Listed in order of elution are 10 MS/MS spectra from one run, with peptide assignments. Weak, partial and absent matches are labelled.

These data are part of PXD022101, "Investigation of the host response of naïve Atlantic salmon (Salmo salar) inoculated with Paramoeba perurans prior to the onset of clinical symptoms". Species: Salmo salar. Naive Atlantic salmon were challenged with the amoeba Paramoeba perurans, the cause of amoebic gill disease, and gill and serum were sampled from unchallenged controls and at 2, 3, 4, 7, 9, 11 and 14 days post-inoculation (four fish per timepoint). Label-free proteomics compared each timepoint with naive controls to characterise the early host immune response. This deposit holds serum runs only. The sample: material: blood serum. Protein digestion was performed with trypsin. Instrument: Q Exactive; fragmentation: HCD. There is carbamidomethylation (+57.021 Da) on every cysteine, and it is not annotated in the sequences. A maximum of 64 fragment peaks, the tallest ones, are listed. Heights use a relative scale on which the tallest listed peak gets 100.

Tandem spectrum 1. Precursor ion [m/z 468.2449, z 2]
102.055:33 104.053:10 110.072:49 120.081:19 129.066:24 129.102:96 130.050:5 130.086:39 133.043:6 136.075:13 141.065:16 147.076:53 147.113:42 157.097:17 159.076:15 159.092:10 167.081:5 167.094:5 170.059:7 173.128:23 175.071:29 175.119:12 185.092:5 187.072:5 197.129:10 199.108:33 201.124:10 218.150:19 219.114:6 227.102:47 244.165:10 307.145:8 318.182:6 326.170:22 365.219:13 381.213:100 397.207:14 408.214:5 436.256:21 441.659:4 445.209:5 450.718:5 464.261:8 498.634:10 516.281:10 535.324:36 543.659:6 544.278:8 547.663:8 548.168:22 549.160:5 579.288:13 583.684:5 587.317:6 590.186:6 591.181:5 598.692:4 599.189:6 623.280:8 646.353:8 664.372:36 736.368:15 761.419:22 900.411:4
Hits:
1) SSPEVAFAK [confident, 99%]
Calculated monoisotopic mass: 934.4760 Da; Intensity explained: 56%; Protein: Protein LEG1 homolog (LOC106607754, A0A1S3S853); Measured neutral mass: 934.475 Da
Matched peaks:
y7^2+	381.213
y1-18	129.102
a2	147.076
y1	147.113
y1-17	130.086
y5	535.324
y6	664.372
imm. E	102.055
b2	175.071
int. PEV	326.170
y7	761.419
y4	436.256
y2	218.150
imm. F	120.081
int. PEVA	397.207
y3	365.219
y2-17	201.124
y6-18	646.353
int. PEVAF	544.278
int. VAF	318.182

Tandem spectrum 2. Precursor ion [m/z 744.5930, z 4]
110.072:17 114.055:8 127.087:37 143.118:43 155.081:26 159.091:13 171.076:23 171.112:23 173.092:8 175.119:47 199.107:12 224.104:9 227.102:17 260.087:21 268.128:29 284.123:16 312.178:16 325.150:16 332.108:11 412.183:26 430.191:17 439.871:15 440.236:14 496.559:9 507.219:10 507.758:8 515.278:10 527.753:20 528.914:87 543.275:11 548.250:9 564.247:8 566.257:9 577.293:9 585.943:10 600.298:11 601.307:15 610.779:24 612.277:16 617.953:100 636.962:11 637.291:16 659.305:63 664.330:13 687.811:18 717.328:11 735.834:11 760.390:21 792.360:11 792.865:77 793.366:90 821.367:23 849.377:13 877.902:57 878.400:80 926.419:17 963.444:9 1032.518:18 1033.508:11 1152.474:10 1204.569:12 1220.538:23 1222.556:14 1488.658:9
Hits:
1) GLSGDLGPEGPSGPP(+15.99)GPP(+15.99)GPP(+15.99)GSGGGQSHQHR [leaning, 70%]
Measured neutral mass: 2974.343 Da
Matched peaks:
y19^3+	617.953
y16^2+ isotope	793.366
y16^3+	528.914
y18^2+ isotope	878.400
y16^2+	792.865
y13^2+	659.305
y18^2+	877.902
y1	175.119
a2	143.118
int. GP-28	127.087
int. GPP(+15.99)	268.128
int. GP	155.081
b5-18	412.183
y12^2+	610.779
b2	171.112
int. P(+15.99)G	171.076
y12	1220.538
y17^2+	821.367
int. SGD	260.087
y14^2+	687.811
imm. H	110.072
b5	430.191
int. PE	227.102
y19^2+	926.419
y2	312.178
y20^3+ isotope	637.291
int. GPP(+15.99)G	325.150
int. GPE	284.123
y13^3+	439.871
y3	440.236
y5	664.330
int. PE-28	199.107
b7	600.298
y20^3+	636.962
y23^3+	717.328
b6	543.275
y15-17^2+	735.834
a6	515.278
y9	963.444
y15^3+	496.559
y4	577.293

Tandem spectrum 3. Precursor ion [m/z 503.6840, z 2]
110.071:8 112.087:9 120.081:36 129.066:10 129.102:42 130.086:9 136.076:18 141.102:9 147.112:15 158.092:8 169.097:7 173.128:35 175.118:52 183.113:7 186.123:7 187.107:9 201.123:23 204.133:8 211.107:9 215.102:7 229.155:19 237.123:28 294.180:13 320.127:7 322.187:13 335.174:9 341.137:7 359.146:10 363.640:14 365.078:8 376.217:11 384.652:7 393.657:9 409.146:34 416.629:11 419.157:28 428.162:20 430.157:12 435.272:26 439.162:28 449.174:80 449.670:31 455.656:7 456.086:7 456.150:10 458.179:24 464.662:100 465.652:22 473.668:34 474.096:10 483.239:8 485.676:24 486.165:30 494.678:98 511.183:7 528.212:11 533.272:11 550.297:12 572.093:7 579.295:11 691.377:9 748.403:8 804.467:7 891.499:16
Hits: no peptide assigned
Measured neutral mass: 1005.353 Da

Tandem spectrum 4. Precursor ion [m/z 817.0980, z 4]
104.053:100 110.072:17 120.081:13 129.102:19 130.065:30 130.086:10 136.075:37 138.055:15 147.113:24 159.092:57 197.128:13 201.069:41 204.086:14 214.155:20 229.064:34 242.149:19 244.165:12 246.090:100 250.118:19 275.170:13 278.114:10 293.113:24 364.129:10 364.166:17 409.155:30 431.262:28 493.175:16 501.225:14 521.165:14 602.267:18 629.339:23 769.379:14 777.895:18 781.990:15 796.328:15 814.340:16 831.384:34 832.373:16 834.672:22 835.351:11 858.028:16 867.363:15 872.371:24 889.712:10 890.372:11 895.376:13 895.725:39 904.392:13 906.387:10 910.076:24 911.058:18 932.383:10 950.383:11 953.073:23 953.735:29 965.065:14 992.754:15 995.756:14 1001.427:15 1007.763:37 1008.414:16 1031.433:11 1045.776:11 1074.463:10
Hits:
1) MNYELLDSNARPTATCTTNGWTQTHGCK + a calcium ion in place of two protons (+37.947 Da) (site open) [tentative, 40%]
Measured neutral mass: 3264.363 Da
Matched peaks:
b2	246.090
imm. M	104.053
imm. W	159.092
imm. Y	136.075
b2-17	229.064
y7	831.384
b3	409.155
y23^3+	872.371
y24^3+	910.076
y1	147.113
int. YE	293.113
y25^3+	953.073
y22^3+	834.672
y1-18	129.102
int. NY-28	250.118
y5	602.267
imm. H	110.072
y3	364.166
y7-17	814.340
y4	501.225
b4-17	521.165
y9	1074.463
y1-17	130.086
int. NY	278.114

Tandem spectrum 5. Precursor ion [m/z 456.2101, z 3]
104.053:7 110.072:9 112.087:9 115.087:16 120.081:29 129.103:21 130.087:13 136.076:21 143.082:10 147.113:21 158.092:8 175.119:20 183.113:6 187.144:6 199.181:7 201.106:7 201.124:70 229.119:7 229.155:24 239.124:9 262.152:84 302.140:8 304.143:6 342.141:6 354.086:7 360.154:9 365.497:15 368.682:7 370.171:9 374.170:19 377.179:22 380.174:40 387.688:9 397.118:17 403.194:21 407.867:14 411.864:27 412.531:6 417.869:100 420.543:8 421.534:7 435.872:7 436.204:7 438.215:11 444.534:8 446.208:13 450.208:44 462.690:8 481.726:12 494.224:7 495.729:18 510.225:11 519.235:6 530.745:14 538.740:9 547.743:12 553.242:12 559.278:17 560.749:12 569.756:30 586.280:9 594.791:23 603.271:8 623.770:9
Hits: unknown
Measured neutral mass: 1365.608 Da

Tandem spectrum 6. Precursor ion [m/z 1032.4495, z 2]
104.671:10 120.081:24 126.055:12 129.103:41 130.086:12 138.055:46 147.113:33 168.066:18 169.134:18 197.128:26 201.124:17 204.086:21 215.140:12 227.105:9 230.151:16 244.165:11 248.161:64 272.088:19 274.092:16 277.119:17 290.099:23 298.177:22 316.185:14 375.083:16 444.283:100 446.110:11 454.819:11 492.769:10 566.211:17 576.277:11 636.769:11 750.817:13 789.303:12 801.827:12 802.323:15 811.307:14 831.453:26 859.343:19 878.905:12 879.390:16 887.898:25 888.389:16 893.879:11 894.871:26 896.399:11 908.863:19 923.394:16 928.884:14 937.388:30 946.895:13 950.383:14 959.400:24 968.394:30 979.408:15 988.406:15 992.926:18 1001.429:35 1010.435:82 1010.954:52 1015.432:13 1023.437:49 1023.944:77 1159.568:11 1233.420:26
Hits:
1) SSDFELLCQDGTTQPVTK and a calcium ion in place of two protons (+37.947 Da), position not fixed by the fragments [tentative, 40%]
Measured neutral mass: 2062.884 Da
Matched peaks:
y4	444.283
precursor-17^2+	1023.944
y2	248.161
precursor-18^2+	1023.437
y1-18	129.103
y1	147.113
y8	831.453
y15^2+	887.898
imm. F	120.081
b3	290.099
int. PVT	298.177
b3-18	272.088
b5	566.211
y2-18	230.151
y15-17^2+	879.390
y1-17	130.086
y15-18^2+	878.905
y11^2+	636.769

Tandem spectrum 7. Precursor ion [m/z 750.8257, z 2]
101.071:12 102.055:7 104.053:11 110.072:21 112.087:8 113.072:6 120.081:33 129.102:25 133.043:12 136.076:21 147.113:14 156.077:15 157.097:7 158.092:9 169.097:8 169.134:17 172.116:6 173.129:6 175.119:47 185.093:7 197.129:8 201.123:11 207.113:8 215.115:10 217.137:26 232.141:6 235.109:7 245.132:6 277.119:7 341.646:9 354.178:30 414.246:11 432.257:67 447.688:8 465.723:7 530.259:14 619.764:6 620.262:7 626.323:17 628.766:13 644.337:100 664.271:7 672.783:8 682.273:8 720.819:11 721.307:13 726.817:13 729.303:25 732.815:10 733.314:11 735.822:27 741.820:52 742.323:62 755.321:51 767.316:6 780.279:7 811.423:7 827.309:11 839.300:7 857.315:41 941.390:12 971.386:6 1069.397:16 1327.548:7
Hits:
1) MLSGFAPDPDSLGR plus a calcium ion in place of two protons (+37.947 Da), site not determined [tentative, 40%]
Measured neutral mass: 1499.637 Da
Matched peaks:
y6	644.337
y4	432.257
precursor-18^2+ isotope	742.323
precursor-18^2+	741.820
y1	175.119
b8	857.315
imm. F	120.081
a2	217.137
y6-18	626.323
b10	1069.397
y5-17	530.259
y12^2+	628.766
imm. M	104.053
int. LS	201.123
y4-18	414.246
y2-17	215.115
y1-17	158.092
int. AP	169.097
imm. R-17	112.087
y8^2+	447.688
b8-18	839.300
y7-17	780.279
y12-18^2+ isotope	620.262
y2	232.141
int. LS-28	173.129
y12-18^2+	619.764
b2	245.132

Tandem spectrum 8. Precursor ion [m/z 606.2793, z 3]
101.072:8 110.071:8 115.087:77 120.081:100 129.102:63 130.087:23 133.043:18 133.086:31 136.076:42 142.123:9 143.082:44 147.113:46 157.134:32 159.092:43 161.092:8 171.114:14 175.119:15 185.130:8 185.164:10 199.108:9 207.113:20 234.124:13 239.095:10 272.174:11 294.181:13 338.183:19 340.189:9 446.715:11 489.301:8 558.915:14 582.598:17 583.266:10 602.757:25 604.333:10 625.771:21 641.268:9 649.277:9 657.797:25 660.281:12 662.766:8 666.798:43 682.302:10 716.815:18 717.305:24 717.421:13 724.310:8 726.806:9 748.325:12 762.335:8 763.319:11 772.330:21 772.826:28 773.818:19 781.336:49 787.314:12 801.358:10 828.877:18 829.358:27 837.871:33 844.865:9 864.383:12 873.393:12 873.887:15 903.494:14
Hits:
1) AAINDGINLSGEGLCFK + a calcium ion in place of two protons (+37.947 Da) (site open) [tentative, 40%]
Measured neutral mass: 1815.816 Da
Matched peaks:
imm. F	120.081
a2	115.087
y1-18	129.102
y14^2+	781.336
y1	147.113
b2	143.082
y12^2+	666.798
y15^2+	837.871
int. AI-28	157.134
y14-17^2+	772.826
y15-17^2+	829.358
y12-18^2+	657.797
y1-17	130.087
y14-18^2+	772.330
imm. C(cam)	133.043
y15-18^2+	828.877
y16^3+	582.598
y16^2+ isotope	873.887
int. GI	171.114
y2	294.181
y16-18^2+	864.383
y16^2+	873.393
y13^2+	724.310
int. AI	185.130

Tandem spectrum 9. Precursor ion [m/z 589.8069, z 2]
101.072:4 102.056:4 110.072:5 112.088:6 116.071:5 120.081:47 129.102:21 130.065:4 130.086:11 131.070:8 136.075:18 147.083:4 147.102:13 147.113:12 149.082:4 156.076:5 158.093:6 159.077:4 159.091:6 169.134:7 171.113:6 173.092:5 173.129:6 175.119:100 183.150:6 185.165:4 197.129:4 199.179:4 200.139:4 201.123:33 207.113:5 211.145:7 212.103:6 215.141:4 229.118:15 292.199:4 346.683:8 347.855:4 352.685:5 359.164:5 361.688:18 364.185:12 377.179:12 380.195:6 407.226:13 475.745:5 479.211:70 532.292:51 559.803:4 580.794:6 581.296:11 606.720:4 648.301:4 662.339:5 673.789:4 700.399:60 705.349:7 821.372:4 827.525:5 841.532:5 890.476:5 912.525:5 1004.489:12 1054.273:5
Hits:
1) DLLDPIISDR and a sodium ion in place of a proton (+21.982 Da), position not fixed by the fragments [fairly confident, 85%]
Measured neutral mass: 1177.599 Da
Matched peaks:
y1	175.119
b4	479.211
y6	700.399
y9^2+	532.292
a2	201.123
b2	229.118
b9	1004.489
y3	377.179
int. LLD(+21.98)	364.185
precursor-17^2+	581.296
int. PI	211.145
int. PI-28	183.150
imm. R-17	112.088
y1-17	158.093
precursor-18^2+	580.794
y8^2+	475.745
y3-18	359.164

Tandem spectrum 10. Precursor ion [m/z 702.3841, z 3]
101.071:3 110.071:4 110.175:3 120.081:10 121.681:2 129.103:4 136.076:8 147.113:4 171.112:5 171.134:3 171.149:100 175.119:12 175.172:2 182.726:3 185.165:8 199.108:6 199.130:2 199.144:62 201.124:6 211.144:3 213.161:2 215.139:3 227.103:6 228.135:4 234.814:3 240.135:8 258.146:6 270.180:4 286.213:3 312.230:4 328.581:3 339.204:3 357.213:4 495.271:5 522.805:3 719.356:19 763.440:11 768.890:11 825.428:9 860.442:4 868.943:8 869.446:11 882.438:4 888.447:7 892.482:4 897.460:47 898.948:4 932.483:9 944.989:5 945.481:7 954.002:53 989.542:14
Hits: unknown
Measured neutral mass: 2104.130 Da